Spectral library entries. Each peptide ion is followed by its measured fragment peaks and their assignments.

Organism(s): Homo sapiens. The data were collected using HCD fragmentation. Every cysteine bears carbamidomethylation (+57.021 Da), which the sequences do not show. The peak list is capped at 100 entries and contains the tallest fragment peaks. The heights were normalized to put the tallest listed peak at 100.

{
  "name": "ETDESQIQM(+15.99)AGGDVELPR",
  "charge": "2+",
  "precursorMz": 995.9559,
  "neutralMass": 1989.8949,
  "data": [[116.071,2.6],[119.638,2.4],[139.202,2.5],[175.120,18.4,"y(1)+"],[183.139,3.5],[195.077,4.6],[245.078,14.2,"internal-DE"],[255.145,3.9,"y(2)-NH3+"],[272.172,100.0,"y(2)+"],[285.031,3.5],[346.127,4.5,"b(3)+"],[364.474,3.8],[385.257,45.1,"y(3)+"],[401.035,3.8],[457.158,13.6,"b(4)-H2O+"],[506.267,4.3],[514.301,30.4,"y(4)+"],[544.188,6.1,"b(5)-H2O+"],[613.373,19.1,"y(5)+"],[672.251,12.2,"b(6)-H2O+"],[785.330,18.0,"b(7)-H2O+"],[785.443,6.2],[803.338,6.2,"b(7)+"],[842.439,40.2,"y(8)+"],[913.478,26.5,"y(9)+"],[1060.509,25.1,"y(10)+"],[1149.486,6.1,"b(10)+"],[1177.173,4.9],[1188.579,28.9,"y(11)+"],[1301.683,6.2],[1502.592,5.3],[1788.614,4.7]]
}
Conf.: firm

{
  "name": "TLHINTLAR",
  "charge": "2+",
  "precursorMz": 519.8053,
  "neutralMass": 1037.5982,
  "data": [[110.071,29.8,"imm H"],[133.086,33.8],[138.066,3.3],[158.092,1.8,"y(1)-NH3+"],[175.096,1.8],[175.118,9.2,"y(1)+"],[177.112,15.4],[187.143,28.0,"a(2)+"],[215.138,3.5,"b(2)+"],[221.137,3.7],[223.155,19.1,"internal-LH-CO"],[229.129,1.1,"y(2)-NH3+"],[246.155,2.6,"y(2)+"],[251.149,16.2,"internal-LH"],[265.165,1.1],[290.162,2.6,"b(5)++"],[299.061,8.3],[329.181,1.9,"internal-INT"],[334.186,6.1,"b(3)-H2O+"],[344.975,2.1],[352.197,34.8,"b(3)+"],[359.240,2.0,"y(3)+"],[403.735,2.5,"y(7)-H2O++"],[404.227,3.4,"y(7)-NH3++"],[412.739,100.0,"y(7)++"],[415.036,1.8],[459.281,1.1],[460.287,6.3,"y(4)+"],[465.279,2.9,"b(4)+"],[469.282,6.5,"y(8)++"],[480.274,2.3],[493.281,2.8],[503.304,8.8],[510.799,2.6,"p-H2O++"],[557.304,4.6,"y(5)-NH3+"],[574.329,58.9,"y(5)+"],[579.323,2.3,"b(5)+"],[670.383,1.0,"y(6)-NH3+"],[687.412,65.3,"y(6)+"],[807.439,1.0,"y(7)-NH3+"],[824.312,1.0],[824.470,31.9,"y(7)+"]]
}
Conf.: firm

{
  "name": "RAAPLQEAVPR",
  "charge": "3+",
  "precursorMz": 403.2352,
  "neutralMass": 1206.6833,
  "data": [[112.088,2.6,"imm R-NH3"],[115.087,1.7],[120.081,69.8],[120.090,2.9],[129.067,1.4],[129.095,1.1],[129.102,10.2],[131.082,1.4],[136.076,1.9],[140.082,2.3],[141.066,1.2],[141.103,1.3],[147.113,1.4],[158.093,2.3,"y(1)-NH3+"],[159.077,1.1],[175.119,19.3,"y(1)+"],[180.106,2.0],[183.124,2.1],[184.624,2.1],[186.092,3.3],[186.124,3.5,"y(3)++"],[191.118,1.5],[197.129,7.9,"internal-VP"],[198.622,11.3,"b(4)++"],[201.087,1.9,"internal-EA"],[211.119,1.4,"b(2)-NH3+"],[212.140,2.4],[215.140,9.4],[216.062,1.2],[217.097,2.5],[225.123,2.1],[226.123,1.8],[228.145,3.5,"b(2)+"],[231.113,22.5],[233.036,1.5],[241.083,6.2],[241.167,1.7],[249.124,7.3],[255.145,22.9,"y(2)-NH3+"],[259.108,1.5],[262.121,2.6],[262.149,2.4],[271.188,16.0,"a(3)+"],[272.171,29.8,"y(2)+"],[273.147,1.5],[283.140,6.0],[299.183,100.0,"b(3)+"],[306.160,8.6],[311.135,1.9],[315.167,2.2],[316.693,12.6],[328.181,1.4],[337.184,9.2],[341.190,10.4,"y(6)-H2O++"],[342.178,2.0],[359.204,31.9],[365.185,2.0],[368.177,2.3],[371.240,8.8,"y(3)+"],[376.686,2.0],[385.695,8.5],[394.207,14.6],[396.236,8.7,"b(4)+"],[405.227,9.6],[412.192,2.0],[429.216,1.9],[442.277,34.0,"y(4)+"],[458.740,1.7],[459.229,2.2],[467.741,13.4],[470.241,4.1],[481.326,33.7,"a(5)+"],[485.309,5.8],[488.247,16.1],[509.320,45.6,"b(5)+"],[531.067,1.6],[553.310,6.3,"y(5)-H2O+"],[563.298,19.1],[571.319,40.2,"y(5)+"],[609.388,1.8,"a(6)+"],[637.380,10.4,"b(6)+"],[664.346,5.3],[673.365,7.1],[682.351,23.7,"y(6)-NH3+"],[699.374,12.8,"y(6)+"],[798.367,2.0]]
}
Conf.: firm

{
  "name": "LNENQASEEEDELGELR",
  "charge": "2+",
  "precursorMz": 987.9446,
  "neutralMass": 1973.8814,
  "data": [[129.100,2.1],[163.802,1.8],[170.869,1.9],[175.118,14.5,"y(1)+"],[177.914,2.1],[183.112,2.5],[198.612,2.2],[200.138,2.3,"a(2)+"],[211.108,3.9,"b(2)-NH3+"],[226.082,6.1,"internal-NE-H2O"],[228.134,30.8,"b(2)+"],[242.081,2.4],[243.108,15.6,"internal-NQ"],[244.092,18.3,"internal-NE"],[259.090,2.6,"internal-EE"],[288.203,28.5,"y(2)+"],[313.024,3.2],[334.262,3.0],[337.112,2.7],[340.148,3.1,"b(3)-NH3+"],[354.141,5.6],[357.175,13.9,"b(3)+"],[367.752,2.6],[402.172,3.0],[417.241,5.7,"y(3)+"],[425.177,4.7],[426.194,4.3],[454.196,5.6,"b(4)-NH3+"],[462.216,2.8],[471.217,14.0,"b(4)+"],[472.201,3.4],[474.265,46.3,"y(4)+"],[488.244,10.9],[506.158,2.9],[540.207,4.2],[557.232,6.0],[565.227,4.8],[581.272,3.4,"b(5)-H2O+"],[582.249,20.2,"b(5)-NH3+"],[587.347,22.7,"y(5)+"],[599.275,17.8,"b(5)+"],[600.270,3.9],[625.291,4.7],[636.267,5.0],[653.288,18.8,"y(11)++"],[670.313,10.2,"b(6)+"],[716.394,28.0,"y(6)+"],[740.317,3.6,"b(7)-NH3+"],[815.836,3.2],[822.712,3.0],[831.419,34.2,"y(7)+"],[833.406,3.2],[840.913,13.2],[842.861,3.3],[848.897,3.8],[862.900,3.9],[949.475,3.4],[960.459,33.7,"y(8)+"],[961.211,4.6],[970.417,8.4],[979.449,3.5],[979.935,10.3],[980.423,5.7],[1071.482,3.9,"y(9)-H2O+"],[1089.505,43.8,"y(9)+"],[1218.540,32.1,"y(10)+"],[1220.531,6.2],[1253.490,5.1],[1261.498,3.8],[1287.573,10.5,"y(11)-H2O+"],[1305.576,100.0,"y(11)+"],[1358.594,5.4,"y(12)-H2O+"],[1376.617,67.2,"y(12)+"],[1487.638,5.4,"y(13)-NH3+"],[1505.668,4.8],[1618.719,5.3,"y(14)+"],[1619.695,9.0],[2019.926,4.1]]
}
Conf.: firm

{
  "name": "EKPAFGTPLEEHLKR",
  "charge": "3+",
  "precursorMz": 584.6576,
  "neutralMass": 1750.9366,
  "data": [[110.072,4.3,"imm H"],[115.087,2.9],[120.082,31.0,"imm F"],[129.103,62.4],[130.066,10.9],[132.082,24.8],[141.103,4.8],[158.098,4.1],[159.080,4.1],[159.093,52.5],[169.099,12.4,"b(3)-H2O++"],[170.061,58.0],[171.114,2.9],[173.130,13.3],[175.120,23.2,"y(1)+"],[183.151,13.9,"internal-PL-CO"],[185.166,4.3],[196.969,2.9],[201.125,2.6],[211.146,4.8,"internal-PL"],[213.105,10.3],[213.994,11.9],[227.178,2.9],[230.130,5.6],[232.005,6.6],[240.136,17.9,"b(2)-H2O+"],[241.100,6.2],[242.001,4.0],[255.021,16.3],[256.017,19.1],[257.001,12.2],[258.126,10.7],[272.171,2.7],[277.183,9.3,"y(4)++"],[284.012,22.3],[297.194,4.0,"internal-KPA"],[298.027,19.4],[303.216,11.1,"y(2)+"],[316.170,4.1,"internal-PAF"],[332.701,5.3,"y(5)-H2O++"],[333.197,2.7,"y(5)-NH3++"],[341.200,21.5],[373.191,4.4,"internal-PAFG"],[393.206,5.0],[397.226,3.2,"y(6)-H2O++"],[401.710,3.1],[406.158,4.6],[406.225,6.0,"y(6)++"],[407.195,3.1],[416.303,16.7,"y(3)+"],[453.767,3.0,"y(7)-H2O++"],[454.980,25.9],[456.227,4.7],[462.771,24.5,"y(7)++"],[465.963,5.0],[469.236,3.4,"internal-PLEE"],[474.241,9.1,"internal-PAFGT"],[477.233,3.5],[478.981,10.9],[479.969,3.2],[480.770,6.6],[494.763,3.7],[496.991,19.0],[498.238,4.8],[498.769,29.9],[498.949,4.1],[499.019,22.1],[502.293,4.2,"y(8)-H2O++"],[507.974,4.5],[509.999,11.7],[511.297,100.0,"y(8)++"],[535.972,4.7],[541.643,13.3,"y(14)+++"],[551.595,3.8],[552.819,12.3,"y(9)-H2O++"],[553.361,17.5,"y(4)+"],[561.824,4.4,"y(9)++"],[581.329,6.0,"y(10)-H2O++"],[581.830,12.5],[590.331,13.3,"y(10)++"],[600.624,3.2],[606.294,3.3,"internal-PLEEH"],[608.335,6.3],[654.862,4.6,"y(11)-H2O++"],[655.362,5.3,"y(11)-H2O++ iso1"],[663.868,19.8,"y(11)++"],[666.331,5.3],[682.404,16.6,"y(5)+"],[683.367,3.6],[698.355,3.3],[699.385,4.4,"y(12)++"],[699.893,5.7,"y(12)++ iso1"],[738.904,16.1,"y(13)-H2O++"],[747.911,59.7,"y(13)++"],[811.448,29.6,"y(6)+"],[924.538,12.1,"y(7)+"],[1021.588,48.1,"y(8)+"],[1179.640,6.1],[1242.490,3.8],[1579.278,3.9]]
}
Conf.: firm

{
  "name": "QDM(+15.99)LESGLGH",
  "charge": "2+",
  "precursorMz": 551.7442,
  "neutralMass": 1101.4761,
  "data": [[110.071,73.0,"imm H"],[110.299,2.3],[110.306,2.3],[112.241,1.8],[120.081,2.1],[122.072,2.5],[129.102,11.7],[129.698,1.4],[130.086,3.9],[130.186,1.6],[133.031,1.6],[136.076,2.7],[147.113,6.0],[154.097,1.8],[155.081,2.3],[156.077,100.0,"y(1)+"],[156.090,3.4],[163.650,1.8],[167.093,4.0],[175.119,2.6],[178.060,2.0],[181.061,4.3],[182.045,2.9],[183.112,3.5],[195.087,16.7,"y(2)-H2O+"],[198.087,3.0],[199.071,5.2],[200.139,3.9],[213.098,65.5,"y(2)+"],[225.043,2.5],[226.082,12.0,"b(2)-H2O+"],[227.065,4.7,"b(2)-NH3+"],[228.277,2.0],[243.132,3.8,"internal-LE"],[244.092,10.2,"b(2)+"],[258.144,3.2,"internal-SGL"],[263.069,3.4,"internal-DM(+15.99)"],[266.123,2.7],[284.008,3.5],[290.934,2.5],[310.102,9.2],[326.182,4.1,"y(3)+"],[373.115,4.0,"b(3)-H2O+"],[374.101,70.7,"b(3)-NH3+"],[377.229,2.6],[383.204,10.3,"y(4)+"],[395.192,2.9],[441.189,3.3],[452.221,3.6,"y(5)-H2O+"],[462.085,2.7],[470.236,39.1,"y(5)+"],[581.269,4.6,"y(6)-H2O+"],[599.281,5.5,"y(6)+"],[665.216,2.9],[712.357,4.8,"y(7)+"],[929.399,3.4,"b(9)-H2O+"],[1015.429,3.1]]
}
Conf.: firm